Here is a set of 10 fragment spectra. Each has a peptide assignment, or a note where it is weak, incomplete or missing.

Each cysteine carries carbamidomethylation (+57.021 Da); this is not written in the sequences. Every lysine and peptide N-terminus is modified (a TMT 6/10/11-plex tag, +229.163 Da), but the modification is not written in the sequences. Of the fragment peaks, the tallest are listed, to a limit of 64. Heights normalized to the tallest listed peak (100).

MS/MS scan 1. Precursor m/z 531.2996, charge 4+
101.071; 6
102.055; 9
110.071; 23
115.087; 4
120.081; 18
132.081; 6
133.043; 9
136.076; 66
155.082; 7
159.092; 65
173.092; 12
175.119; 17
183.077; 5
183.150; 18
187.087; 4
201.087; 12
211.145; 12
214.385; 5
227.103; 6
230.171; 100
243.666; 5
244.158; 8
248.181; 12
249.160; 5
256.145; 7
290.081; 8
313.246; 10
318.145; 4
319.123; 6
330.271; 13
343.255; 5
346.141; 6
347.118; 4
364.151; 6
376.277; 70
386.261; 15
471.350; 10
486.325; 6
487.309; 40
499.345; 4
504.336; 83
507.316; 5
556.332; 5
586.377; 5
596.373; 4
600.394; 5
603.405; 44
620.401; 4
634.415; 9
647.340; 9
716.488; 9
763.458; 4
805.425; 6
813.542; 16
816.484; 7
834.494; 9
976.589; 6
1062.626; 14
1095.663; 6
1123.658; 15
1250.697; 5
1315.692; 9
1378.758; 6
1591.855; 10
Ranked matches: unidentified

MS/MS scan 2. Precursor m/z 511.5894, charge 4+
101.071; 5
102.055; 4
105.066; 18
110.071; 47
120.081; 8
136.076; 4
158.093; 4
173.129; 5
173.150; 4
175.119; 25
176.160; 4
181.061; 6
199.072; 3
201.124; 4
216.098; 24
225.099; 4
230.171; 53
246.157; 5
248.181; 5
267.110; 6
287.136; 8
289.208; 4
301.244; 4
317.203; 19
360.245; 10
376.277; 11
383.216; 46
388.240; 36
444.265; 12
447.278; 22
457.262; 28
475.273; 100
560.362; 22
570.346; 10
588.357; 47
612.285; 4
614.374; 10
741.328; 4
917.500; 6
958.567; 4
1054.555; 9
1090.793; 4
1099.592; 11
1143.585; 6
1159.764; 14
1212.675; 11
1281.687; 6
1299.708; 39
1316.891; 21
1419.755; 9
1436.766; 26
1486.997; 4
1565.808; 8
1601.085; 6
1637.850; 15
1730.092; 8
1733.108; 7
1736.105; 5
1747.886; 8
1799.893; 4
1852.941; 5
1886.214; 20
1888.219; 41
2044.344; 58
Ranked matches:
1. VDLGLPEKKK (0.80)
Marked peaks:
immonium E 102.055
cleaved tag 230.171
a1 301.244
y1 376.277
b2 444.265
b4 614.374
y3 1090.793
y5 1316.891
y7 1486.997

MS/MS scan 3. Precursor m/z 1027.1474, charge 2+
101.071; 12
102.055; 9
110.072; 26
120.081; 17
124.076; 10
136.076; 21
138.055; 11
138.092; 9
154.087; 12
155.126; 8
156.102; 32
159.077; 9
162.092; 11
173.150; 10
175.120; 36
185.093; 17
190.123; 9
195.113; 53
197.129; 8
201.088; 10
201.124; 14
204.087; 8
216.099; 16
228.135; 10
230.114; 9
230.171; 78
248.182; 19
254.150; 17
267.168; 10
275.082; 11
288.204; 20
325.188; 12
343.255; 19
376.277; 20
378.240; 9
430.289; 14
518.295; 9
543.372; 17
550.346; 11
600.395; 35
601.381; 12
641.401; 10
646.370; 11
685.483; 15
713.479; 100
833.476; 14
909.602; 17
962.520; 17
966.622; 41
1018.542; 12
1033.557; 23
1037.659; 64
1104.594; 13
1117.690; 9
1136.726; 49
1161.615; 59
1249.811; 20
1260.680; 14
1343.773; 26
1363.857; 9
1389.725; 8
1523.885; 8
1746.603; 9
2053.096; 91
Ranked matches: not identified

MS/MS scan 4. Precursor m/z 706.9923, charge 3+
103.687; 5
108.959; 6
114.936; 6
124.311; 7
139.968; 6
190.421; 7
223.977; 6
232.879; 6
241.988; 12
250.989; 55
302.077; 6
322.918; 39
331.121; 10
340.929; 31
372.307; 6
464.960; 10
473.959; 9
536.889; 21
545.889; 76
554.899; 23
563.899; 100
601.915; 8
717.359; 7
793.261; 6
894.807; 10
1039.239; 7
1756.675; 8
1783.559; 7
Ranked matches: no confident match

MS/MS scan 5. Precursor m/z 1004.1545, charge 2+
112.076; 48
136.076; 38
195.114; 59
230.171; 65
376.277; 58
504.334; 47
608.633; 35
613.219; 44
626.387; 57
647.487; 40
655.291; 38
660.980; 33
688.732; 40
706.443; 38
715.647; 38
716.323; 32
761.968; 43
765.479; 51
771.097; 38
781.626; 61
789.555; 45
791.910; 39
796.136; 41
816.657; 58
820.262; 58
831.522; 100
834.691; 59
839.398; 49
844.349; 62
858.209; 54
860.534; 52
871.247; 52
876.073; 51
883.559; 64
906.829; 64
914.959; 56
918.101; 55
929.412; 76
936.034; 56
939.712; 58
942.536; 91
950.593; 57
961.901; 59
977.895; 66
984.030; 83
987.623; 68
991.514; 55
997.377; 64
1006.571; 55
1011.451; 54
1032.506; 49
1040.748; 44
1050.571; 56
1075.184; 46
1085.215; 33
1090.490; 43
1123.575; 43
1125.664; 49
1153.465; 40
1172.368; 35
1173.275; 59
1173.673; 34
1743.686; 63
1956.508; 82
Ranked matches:
1. AKVETKTVSK (0.30)
Marked peaks:
cleaved tag 230.171
y1 376.277
b5 987.623

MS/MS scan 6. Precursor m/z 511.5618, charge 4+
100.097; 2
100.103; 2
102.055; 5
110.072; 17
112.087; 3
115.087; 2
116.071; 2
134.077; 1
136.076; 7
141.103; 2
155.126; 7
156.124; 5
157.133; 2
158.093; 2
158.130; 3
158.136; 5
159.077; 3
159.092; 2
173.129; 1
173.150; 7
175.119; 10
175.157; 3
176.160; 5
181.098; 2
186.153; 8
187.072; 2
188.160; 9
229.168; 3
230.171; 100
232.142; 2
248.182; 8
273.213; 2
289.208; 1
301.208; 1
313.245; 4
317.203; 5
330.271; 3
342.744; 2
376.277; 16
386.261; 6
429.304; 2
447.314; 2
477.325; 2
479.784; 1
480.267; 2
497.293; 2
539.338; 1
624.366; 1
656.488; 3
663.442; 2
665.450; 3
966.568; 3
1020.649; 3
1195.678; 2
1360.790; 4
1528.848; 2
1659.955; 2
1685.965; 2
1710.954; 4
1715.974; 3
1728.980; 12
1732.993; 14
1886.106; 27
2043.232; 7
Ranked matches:
1. SYKEQESKK (0.70)
Marked peaks:
immonium E 102.055
immonium Y 136.076
cleaved tag 230.171
a1 289.208
b1 317.203
y1 376.277
b2 480.267
y5^2 539.338
b4 966.568
p 2043.232

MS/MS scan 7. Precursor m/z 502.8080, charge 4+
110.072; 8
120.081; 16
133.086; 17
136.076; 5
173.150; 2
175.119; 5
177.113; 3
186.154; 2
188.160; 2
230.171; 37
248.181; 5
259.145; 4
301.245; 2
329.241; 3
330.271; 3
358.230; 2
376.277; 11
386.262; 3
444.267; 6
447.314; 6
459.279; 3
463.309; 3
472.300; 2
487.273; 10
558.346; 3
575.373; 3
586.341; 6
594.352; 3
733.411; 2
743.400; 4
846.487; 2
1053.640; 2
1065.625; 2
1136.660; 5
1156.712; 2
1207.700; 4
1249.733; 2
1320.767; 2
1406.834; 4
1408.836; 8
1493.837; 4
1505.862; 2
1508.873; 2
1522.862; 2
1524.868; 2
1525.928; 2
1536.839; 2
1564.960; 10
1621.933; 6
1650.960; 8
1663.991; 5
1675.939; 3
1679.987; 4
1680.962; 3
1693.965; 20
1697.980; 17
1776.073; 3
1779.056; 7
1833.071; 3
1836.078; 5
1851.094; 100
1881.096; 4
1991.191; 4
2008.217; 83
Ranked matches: no reliable match

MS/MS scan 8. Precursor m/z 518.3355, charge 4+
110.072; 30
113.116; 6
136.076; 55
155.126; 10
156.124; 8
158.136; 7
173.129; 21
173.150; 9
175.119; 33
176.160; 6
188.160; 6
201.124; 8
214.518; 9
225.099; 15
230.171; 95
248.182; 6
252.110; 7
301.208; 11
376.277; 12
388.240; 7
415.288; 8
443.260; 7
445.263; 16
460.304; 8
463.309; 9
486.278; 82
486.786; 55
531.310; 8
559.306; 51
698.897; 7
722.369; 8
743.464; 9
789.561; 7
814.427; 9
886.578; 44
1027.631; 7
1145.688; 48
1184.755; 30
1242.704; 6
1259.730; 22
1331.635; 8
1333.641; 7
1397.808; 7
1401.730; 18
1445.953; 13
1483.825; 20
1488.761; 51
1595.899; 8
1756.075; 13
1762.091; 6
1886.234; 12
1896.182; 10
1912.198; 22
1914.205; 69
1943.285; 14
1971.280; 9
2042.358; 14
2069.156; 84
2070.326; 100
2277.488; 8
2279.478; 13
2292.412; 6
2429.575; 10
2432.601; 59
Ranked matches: no peptide assigned

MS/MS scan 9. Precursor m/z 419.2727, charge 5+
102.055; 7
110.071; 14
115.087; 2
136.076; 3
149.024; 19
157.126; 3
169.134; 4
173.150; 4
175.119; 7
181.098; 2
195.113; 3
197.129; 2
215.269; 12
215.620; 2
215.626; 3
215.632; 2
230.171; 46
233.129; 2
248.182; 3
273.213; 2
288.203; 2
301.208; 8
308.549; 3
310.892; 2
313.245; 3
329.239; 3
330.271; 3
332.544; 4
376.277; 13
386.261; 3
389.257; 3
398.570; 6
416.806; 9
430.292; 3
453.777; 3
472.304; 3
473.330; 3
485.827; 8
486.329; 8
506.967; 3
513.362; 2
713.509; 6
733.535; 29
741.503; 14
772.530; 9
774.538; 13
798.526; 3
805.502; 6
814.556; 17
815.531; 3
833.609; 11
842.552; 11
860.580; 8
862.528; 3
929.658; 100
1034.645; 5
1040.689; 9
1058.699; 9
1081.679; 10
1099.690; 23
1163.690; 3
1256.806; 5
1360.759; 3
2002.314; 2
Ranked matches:
1. SKMATSVVPKK (0.15)
2. SKMATSVPVKK (0.15)
These differ by one swap of neighbours.
Marked peaks, assuming the first:
cleaved tag 230.171
y1 376.277
y2 733.535
b3 805.502
y4 929.658
b7 1163.690

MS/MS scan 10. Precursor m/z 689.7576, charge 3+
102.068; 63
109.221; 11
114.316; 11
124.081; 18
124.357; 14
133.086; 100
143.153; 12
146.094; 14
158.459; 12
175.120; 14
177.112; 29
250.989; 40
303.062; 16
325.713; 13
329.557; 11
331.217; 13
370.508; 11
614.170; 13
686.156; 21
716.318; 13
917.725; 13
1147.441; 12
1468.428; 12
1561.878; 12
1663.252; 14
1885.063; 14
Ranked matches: no reliable match

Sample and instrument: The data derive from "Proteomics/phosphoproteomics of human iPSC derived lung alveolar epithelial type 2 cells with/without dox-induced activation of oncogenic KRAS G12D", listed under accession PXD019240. The sample was obtained from Homo sapiens. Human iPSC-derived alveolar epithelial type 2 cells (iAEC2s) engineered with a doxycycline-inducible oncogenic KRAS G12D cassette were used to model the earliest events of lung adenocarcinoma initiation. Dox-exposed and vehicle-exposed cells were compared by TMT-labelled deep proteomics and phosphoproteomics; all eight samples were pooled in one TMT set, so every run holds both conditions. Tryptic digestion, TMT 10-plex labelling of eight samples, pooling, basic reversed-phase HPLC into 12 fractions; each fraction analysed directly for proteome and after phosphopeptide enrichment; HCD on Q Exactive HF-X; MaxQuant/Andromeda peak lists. Digested with trypsin. Instrument used: Q Exactive HF-X. Charge deconvolution was applied to those fragments whose charge was readable.